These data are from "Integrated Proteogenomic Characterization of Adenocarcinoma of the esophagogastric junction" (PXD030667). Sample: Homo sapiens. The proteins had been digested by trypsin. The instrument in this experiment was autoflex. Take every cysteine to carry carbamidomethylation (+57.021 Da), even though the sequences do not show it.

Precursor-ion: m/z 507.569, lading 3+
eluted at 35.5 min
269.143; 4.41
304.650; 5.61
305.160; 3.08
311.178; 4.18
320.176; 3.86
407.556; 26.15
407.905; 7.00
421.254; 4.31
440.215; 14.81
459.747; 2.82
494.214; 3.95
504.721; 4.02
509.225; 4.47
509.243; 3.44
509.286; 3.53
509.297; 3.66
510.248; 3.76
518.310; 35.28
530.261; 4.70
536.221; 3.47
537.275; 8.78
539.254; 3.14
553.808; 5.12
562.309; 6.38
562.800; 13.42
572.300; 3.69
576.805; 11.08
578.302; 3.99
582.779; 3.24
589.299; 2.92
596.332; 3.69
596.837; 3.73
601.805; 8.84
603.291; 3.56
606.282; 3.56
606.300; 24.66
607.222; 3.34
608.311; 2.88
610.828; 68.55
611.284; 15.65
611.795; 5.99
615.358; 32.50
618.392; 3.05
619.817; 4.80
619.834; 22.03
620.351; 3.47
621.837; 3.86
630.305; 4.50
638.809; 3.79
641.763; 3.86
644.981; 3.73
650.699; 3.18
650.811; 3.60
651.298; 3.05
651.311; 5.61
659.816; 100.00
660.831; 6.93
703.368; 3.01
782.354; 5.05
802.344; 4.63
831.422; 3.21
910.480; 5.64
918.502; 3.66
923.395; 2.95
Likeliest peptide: AMPGRPES[Phospho]PPVFR
Confidence: 99%
Formula: C64H102N19O20PS
Explained intensity: 53%
Bonds covered: 7 of 12
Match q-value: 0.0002
Species: Homo sapiens
Neutral mass: 1519.685 Da
Specificity: one end was not made by the enzyme
Order not shown by the fragments: A1-M2, R5-E7, V11-R13
Explained peaks: y2-NH3 at 305.160; y3 at 421.254; y11 3+ at 440.215; y4 at 518.310; int(PGRPE) at 537.275; y10-H3PO4 2+ at 562.309; y9 2+ at 582.779; y11-H3PO4 2+ at 610.828; y10 2+ at 611.284; y5 at 615.358; y11-H2O 2+ at 650.811; y11-NH3 2+ at 651.311; y11 2+ at 659.816; y6 at 782.354; y8-H3PO4 at 910.480